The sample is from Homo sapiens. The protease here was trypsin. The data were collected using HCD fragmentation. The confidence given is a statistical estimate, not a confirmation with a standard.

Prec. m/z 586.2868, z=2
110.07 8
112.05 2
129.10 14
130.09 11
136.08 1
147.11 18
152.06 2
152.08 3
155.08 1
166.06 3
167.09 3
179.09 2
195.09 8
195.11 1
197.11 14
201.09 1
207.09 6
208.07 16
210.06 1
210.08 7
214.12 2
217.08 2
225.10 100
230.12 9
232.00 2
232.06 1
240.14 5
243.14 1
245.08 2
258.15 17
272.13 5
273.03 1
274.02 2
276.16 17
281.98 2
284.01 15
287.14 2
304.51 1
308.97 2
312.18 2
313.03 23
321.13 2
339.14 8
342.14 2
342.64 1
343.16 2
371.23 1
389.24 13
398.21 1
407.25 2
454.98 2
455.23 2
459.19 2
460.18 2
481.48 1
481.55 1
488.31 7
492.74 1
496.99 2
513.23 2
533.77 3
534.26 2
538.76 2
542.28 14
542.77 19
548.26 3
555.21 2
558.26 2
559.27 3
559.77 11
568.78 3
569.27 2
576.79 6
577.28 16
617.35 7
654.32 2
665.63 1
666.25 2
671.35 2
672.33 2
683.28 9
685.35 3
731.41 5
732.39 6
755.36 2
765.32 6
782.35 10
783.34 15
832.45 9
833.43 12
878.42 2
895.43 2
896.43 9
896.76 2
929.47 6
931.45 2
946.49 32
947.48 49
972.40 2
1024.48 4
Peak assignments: 147.11: y1, 276.16: y2, 389.24: y3, 488.31: y4, 617.35: y5, 732.39: y6, 833.43: y7, 947.48: y8, 542.77: y9++, 225.10: b2, 339.14: b3, 555.21: b5, 342.64: b6++, 783.34: b7, 896.43: b8, 513.23: b9++, 129.10: y1-H2O, 130.09: y1-NH3, 258.15: y2-H2O, 371.23: y3-H2O, 929.47: y8-H2O, 533.77: y9-H2O++, 534.26: y9-NH3++, 207.09: b2-H2O, 321.13: b3-H2O, 666.25: b6-H2O, 765.32: b7-H2O, 878.42: b8-H2O, 197.11: a2, 577.28: precursor-H2O++, 217.08: int(TN[Deamidated]), 243.14: int(LE), 245.08: int(N[Deamidated]E), 460.18: int(NTN[Deamidated]E), 110.07: imm. H
Candidate peptides:
1) SHNTN[Deamidated]EVLEK, probability 0.95
Modified residues: deamidation on N5; Chemical formula: C48H78N14O20; Precursor error: +6.3 ppm; Intensity explained: 59%; Organism: Homo sapiens; Precursor neutral mass: 1170.559 Da; Residues whose order the peaks leave open: none